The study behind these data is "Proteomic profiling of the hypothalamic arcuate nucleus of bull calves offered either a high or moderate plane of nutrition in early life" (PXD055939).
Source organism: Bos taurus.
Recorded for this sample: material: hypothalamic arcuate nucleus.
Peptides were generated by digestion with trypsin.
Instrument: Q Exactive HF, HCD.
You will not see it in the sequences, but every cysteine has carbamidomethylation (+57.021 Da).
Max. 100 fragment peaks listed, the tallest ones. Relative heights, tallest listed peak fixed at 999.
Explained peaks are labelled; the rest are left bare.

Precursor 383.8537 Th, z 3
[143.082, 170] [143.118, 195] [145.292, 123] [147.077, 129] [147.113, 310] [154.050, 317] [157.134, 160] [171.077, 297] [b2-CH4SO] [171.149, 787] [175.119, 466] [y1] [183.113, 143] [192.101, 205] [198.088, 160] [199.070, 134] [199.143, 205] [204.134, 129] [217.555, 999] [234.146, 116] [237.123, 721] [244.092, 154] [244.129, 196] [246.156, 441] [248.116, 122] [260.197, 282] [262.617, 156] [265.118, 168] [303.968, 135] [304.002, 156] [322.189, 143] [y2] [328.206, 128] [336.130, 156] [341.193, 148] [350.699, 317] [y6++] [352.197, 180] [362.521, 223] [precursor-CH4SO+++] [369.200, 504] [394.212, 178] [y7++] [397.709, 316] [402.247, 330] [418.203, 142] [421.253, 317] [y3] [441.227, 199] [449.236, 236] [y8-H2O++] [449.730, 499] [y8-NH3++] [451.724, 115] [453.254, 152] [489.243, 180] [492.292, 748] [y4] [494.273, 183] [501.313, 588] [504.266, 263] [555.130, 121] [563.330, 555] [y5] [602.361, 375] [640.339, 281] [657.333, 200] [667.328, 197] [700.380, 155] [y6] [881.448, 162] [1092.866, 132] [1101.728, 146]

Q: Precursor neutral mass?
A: Applying (m/z − 1.00728) × 3 yields 1148.539 Da.

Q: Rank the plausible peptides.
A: SM(ox)QSHAAVFR (99%)
Likely interfering peptide: AATHIPAAGDAR, charge 3, m/z 384.20; its peaks: 143.082: b2 | 244.129: b3 | 246.156: y2 | 418.203: y4 | 489.243: y5 | 494.273: b5 | 657.333: y7